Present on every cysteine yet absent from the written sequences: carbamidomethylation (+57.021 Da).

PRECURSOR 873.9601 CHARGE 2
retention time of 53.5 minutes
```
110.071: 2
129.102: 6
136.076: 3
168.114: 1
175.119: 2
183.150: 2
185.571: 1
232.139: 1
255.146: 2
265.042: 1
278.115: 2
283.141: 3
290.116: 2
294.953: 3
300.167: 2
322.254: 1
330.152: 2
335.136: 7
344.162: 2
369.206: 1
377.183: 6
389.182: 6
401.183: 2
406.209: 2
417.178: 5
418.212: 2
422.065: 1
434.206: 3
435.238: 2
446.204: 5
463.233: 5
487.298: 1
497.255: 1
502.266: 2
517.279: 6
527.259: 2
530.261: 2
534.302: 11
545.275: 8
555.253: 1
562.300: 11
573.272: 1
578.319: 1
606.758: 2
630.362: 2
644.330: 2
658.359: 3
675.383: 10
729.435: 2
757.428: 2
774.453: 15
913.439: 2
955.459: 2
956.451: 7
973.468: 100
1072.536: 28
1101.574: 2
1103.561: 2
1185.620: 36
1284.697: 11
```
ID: KGNYVLVPTMFQHGR
Confidence: 99%
Monoisotopic mass: 1745.9035 Da
Matched intensity: 81%
Bonds covered: 9 of 14
Measured neutral mass: 1745.906 Da
Fragment annotation:
* 110.07 = imm. H
* 136.08 = imm. Y
* 168.11 = b2-H2O
* 175.12 = y1
* 232.14 = y2
* 278.12 = internal NY
* 283.14 = b3-NH3
* 300.17 = b3
* 335.14 = internal GNY
* 377.18 = internal NYV
* 434.21 = internal GNYV
* 435.24 = a4
* 446.20 = b4-NH3
* 463.23 = b4
* 497.26 = y4
* 534.30 = a5
* 545.28 = b5-NH3
* 562.30 = b5
* 644.33 = y5
* 658.36 = b6-NH3
* 675.38 = b6
* 757.43 = b7-NH3
* 774.45 = b7
* 955.46 = y8-H2O
* 956.45 = y8-NH3
* 973.47 = y8
* 1072.54 = y9
* 1185.62 = y10
* 1284.70 = y11

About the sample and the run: The sample originates from Homo sapiens. For digestion, trypsin was used. How were the ions fragmented? By HCD.